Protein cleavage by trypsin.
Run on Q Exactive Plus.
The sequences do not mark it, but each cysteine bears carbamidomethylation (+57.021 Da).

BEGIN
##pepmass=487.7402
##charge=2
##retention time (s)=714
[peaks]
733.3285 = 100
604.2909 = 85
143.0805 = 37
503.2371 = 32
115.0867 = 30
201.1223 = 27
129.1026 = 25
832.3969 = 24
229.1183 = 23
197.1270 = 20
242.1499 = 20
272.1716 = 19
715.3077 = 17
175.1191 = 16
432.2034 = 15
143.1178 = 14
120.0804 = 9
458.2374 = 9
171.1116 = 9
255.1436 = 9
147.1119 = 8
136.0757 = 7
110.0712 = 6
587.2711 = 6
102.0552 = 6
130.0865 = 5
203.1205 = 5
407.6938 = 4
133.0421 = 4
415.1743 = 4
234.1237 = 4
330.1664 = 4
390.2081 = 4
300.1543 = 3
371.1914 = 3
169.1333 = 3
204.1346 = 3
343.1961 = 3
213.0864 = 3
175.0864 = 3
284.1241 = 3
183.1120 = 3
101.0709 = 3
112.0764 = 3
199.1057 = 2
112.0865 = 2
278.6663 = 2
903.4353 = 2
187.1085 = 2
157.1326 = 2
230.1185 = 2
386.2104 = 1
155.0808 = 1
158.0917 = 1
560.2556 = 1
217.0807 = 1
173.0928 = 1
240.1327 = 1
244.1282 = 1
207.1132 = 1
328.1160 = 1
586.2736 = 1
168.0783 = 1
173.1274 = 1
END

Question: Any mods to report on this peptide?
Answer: Nope.

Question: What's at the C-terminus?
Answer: The residue is arginine (R).

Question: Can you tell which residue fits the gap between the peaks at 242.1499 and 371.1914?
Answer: The observed gap, 129.0415, agrees with the residue mass of glutamate (E), 129.0426.

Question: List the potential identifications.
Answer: AAVETACPR
Chance of being right: 99%

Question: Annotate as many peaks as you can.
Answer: {"imm E": 102.06, "imm R-NH3": 112.09, "a2": 115.09, "imm C(cam)": 133.04, "b2": 143.08, "internal-AV-CO": 143.12, "internal-TA-H2O": 155.08, "y1-NH3": 158.09, "internal-AV": 171.11, "internal-TA": 173.09, "y1": 175.12, "internal-VE-CO": 201.12, "internal-VE": 229.12, "b3": 242.15, "y2-NH3": 255.14, "y2": 272.17, "internal-AVE": 300.15, "internal-VET": 330.17, "a4": 343.20, "b4": 371.19, "y7-H2O(2+)": 407.69, "y3-NH3": 415.17, "y3": 432.20, "y4": 503.24, "y5-H2O": 586.27, "y5": 604.29, "y6": 733.33, "y7": 832.40, "y8": 903.44}

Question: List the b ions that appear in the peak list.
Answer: b2, b3 and b4.

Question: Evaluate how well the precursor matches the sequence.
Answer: Calculated m/z 487.7398 implies an error of +0.8 ppm.

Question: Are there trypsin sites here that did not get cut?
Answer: Missed cleavages: none.

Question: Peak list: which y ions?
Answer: y1, y2, y3, y4, y5, y6, y7 and y8.